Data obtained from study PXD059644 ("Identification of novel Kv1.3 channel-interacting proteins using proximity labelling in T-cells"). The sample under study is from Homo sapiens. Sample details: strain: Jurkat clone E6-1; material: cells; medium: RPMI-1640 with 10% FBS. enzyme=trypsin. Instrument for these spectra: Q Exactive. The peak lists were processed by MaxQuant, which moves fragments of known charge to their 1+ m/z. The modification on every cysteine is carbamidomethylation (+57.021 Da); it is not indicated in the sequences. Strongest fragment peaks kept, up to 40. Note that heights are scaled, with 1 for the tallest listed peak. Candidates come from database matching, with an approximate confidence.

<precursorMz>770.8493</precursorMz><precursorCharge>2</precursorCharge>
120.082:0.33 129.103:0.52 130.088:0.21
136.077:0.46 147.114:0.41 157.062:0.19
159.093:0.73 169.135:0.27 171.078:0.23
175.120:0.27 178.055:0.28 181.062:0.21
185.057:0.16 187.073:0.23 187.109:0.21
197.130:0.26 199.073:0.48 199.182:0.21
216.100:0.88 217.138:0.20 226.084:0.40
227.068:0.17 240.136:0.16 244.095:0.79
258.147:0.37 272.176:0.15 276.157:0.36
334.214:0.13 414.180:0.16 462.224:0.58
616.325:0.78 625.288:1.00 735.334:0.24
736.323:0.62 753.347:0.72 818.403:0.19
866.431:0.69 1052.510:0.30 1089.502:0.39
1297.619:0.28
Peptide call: NESGTWIQYGEEK (99%)
Elemental formula: C67H97N17O25
Monoisotopic mass: 1539.6842 Da
Precursor error: -0.1 ppm
Share of listed intensity explained: 65%
Backbone bonds with an ion: 8 of 12
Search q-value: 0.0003
Protein: Zinc finger CCCH-type antiviral protein 1 (ZC3HAV1, Q7Z2W4)
Location: 613-625
Taxon: Homo sapiens
Order taken from the database: N1-E2, S3-T5, G10-E11
Assigned peaks: 147.114 [y1]; 276.157 [y2]; 462.224 [y4]; 625.288 [y5]; 753.347 [y6]; 866.431 [y7]; 1052.510 [y8]; 1297.619 [y11]; 244.095 [b2]; 129.103 [y1-H2O]; 130.088 [y1-NH3]; 258.147 [y2-H2O]; 735.334 [y6-H2O]; 736.323 [y6-NH3]; 226.084 [b2-H2O]; 227.068 [b2-NH3]; 216.100 [a2]; 187.073 [internal GE]; 136.077 [Y immonium]; 159.093 [W immonium]